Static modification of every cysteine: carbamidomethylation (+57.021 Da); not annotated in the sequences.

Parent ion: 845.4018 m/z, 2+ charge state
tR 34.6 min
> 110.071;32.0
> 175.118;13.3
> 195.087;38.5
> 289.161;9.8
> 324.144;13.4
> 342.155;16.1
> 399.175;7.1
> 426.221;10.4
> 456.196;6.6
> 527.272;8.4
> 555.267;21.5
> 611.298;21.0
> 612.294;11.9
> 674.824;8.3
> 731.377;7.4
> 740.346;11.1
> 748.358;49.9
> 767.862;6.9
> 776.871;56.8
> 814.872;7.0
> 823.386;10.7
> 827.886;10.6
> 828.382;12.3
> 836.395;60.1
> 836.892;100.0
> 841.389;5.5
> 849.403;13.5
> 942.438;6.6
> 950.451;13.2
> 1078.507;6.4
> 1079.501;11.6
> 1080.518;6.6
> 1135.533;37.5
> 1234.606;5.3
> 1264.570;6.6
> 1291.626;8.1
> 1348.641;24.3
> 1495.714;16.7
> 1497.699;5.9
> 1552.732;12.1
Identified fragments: 175.12 (y1 +R) | 289.16 (y2 +N) | 426.22 (y3 +H) | 611.30 (y5 +GQ) | 748.36 (y6 +H) | 849.40 (y7 +T) | 950.45 (y8 +T) | 1078.51 (y9 +Q) | 1135.53 (y10 +G) | 1234.61 (y11 +V) | 1291.63 (y12 +G) | 1348.64 (y13 +G) | 674.82 (y13²⁺) | 1495.71 (y14 +F) | 1552.73 (y15 +G) | 776.87 (y15²⁺) | 195.09 (b2 +HG) | 342.16 (b3 +F) | 399.18 (b4 +G) | 456.20 (b5 +G) | 555.27 (b6 +V) | 612.29 (b7 +G) | 740.35 (b8 +Q) | 841.39 (b9 +T) | 942.44 (b10 +T) | 1079.50 (b11 +H) | 1264.57 (b13 +GQ) | 767.86 (y15-H2O²⁺) | 324.14 (b3-H2O) | 823.39 (b9-H2O) | 527.27 (a6) | 836.40 (prec-H2O²⁺) | 836.89 (prec-NH3²⁺) | 110.07 (imm H)
Suggested sequence: HGFGGVGQTTHGQHNR, 99%
Modifications: none | Calculated monoisotopic mass: 1688.7880 Da | Error: +0.6 ppm | Share of listed intensity explained: 93% | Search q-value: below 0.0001 | Observed mass: 1688.789 Da

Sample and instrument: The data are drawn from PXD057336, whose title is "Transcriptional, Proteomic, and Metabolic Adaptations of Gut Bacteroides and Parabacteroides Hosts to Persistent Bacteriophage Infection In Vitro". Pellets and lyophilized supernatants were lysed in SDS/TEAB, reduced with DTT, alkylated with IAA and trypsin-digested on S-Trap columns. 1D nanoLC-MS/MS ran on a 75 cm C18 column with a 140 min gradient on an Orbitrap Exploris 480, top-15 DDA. Proteins were proteolysed with trypsin. Peptides were fragmented with HCD and the spectra were recorded on Orbitrap Exploris 480.